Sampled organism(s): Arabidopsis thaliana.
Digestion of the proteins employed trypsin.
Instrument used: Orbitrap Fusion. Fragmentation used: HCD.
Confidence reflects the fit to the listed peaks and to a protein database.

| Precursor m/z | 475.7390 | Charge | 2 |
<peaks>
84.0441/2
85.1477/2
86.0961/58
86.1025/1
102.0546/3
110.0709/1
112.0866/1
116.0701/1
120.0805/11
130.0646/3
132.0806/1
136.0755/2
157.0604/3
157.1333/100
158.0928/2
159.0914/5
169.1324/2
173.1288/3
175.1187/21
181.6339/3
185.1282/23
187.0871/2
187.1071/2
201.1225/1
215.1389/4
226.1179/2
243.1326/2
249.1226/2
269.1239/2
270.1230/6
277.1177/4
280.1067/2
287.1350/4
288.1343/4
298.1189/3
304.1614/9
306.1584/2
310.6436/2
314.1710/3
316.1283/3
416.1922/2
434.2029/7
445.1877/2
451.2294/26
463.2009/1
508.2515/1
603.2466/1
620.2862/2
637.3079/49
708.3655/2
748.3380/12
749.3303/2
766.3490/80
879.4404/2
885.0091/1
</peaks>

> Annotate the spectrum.
y1 = 175.1187, y2 = 304.1614, y3 = 451.2294, y4 = 637.3079, y5 = 766.3490, y6 = 879.4404, b2 = 185.1282, b3 = 314.1710, y1-NH3 = 158.0928, y2-NH3 = 287.1350, y3-NH3 = 434.2029, y4-NH3 = 620.2862, y4-NH3^2+ = 310.6436, y5-H2O = 748.3380, y5-NH3 = 749.3303, a2 = 157.1333, internal-IE-CO = 215.1389, internal-IE = 243.1326, internal-FE-CO = 249.1226, internal-FE = 277.1177, internal-EW-CO = 288.1343, internal-EW-H2O = 298.1189, internal-EW = 316.1283, immonium E-H2O = 84.0441, immonium L/I = 86.0961, immonium E = 102.0546, immonium R-NH3 = 112.0866, immonium F = 120.0805, immonium W = 159.0914

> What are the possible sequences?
{"AIEWFER": "99%"}